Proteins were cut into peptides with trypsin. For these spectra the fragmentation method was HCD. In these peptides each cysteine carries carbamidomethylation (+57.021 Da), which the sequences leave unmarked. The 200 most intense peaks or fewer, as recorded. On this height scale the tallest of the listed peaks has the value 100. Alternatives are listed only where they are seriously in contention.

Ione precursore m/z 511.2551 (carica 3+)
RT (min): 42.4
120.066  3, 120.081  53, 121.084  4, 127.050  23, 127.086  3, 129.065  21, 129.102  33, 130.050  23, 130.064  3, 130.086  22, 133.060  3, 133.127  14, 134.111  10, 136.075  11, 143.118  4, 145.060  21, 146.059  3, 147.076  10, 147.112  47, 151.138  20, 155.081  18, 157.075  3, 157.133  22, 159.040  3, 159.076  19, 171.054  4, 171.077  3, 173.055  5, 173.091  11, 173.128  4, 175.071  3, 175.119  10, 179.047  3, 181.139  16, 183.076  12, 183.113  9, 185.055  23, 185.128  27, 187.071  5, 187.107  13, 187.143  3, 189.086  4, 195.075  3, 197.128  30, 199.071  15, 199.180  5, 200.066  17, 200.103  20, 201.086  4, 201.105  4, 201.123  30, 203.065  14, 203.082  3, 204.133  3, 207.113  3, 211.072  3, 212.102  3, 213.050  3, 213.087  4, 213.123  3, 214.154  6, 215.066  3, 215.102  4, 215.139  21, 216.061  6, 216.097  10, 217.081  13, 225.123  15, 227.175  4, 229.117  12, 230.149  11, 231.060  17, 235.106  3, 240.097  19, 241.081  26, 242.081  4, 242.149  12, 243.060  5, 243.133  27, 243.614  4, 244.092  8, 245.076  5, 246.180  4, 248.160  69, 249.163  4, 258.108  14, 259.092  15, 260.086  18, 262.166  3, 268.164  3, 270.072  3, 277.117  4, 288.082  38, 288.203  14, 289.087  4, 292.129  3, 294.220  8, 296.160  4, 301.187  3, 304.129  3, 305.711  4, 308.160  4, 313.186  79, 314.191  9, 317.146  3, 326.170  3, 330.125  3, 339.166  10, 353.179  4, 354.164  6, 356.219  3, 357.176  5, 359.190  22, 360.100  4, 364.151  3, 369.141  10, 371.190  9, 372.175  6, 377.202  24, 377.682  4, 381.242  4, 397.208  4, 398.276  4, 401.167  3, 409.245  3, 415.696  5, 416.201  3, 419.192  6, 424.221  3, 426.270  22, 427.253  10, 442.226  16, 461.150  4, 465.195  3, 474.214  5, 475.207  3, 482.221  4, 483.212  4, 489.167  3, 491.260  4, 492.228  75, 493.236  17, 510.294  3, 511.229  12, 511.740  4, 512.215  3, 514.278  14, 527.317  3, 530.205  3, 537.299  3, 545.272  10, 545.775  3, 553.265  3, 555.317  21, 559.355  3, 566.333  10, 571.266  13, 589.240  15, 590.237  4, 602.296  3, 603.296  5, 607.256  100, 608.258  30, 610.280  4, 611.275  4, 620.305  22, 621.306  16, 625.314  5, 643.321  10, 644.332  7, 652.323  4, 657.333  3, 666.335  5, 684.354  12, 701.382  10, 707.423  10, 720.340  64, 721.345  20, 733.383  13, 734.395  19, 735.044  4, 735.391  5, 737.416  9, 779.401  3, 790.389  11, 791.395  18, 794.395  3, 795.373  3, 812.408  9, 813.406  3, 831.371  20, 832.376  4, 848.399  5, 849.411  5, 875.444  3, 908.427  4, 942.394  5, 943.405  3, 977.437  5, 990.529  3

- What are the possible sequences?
  IAQLEEQLDN(+0.98)ETK
Match confidence: 0.99

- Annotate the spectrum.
  147.112: y1
248.160: y2
377.202: y3
492.228: y4
607.256: y5
304.129: y5²⁺
720.340: y6
848.399: y7
977.437: y8
185.128: b2
313.186: b3
426.270: b4
555.317: b5
684.354: b6
812.408: b7
129.102: y1-H2O
130.086: y1-NH3
230.149: y2-H2O
359.190: y3-H2O
474.214: y4-H2O
475.207: y4-NH3
589.240: y5-H2O
831.371: y7-NH3
415.696: y7-H2O²⁺
296.160: b3-NH3
409.245: b4-NH3
537.299: b5-H2O
157.133: a2
398.276: a4
527.317: a5
353.179: int QLE-H2O
354.164: int LEE-H2O
357.176: int QLD
371.190: int QLE
372.175: int LEE
442.226: int AQLE
461.150: int DN(+0.98)ET
249.163: y2 isotope
314.191: b3 isotope
416.201: y7-H2O²⁺ isotope
608.258: y5 isotope
721.345: y6 isotope
813.406: b7 isotope
832.376: y7-NH3 isotope

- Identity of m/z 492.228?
  At m/z 492.228 the ion is y4, which denotes the last 4 residues (NETK), charge 1+.

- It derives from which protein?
  Myosin-9 (MYH9, P35579), residues 1816 to 1828.

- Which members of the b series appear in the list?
  b2, b3, b4, b5, b6 and b7.

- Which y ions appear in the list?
  y1, y2, y3, y4, y5, y6, y7 and y8.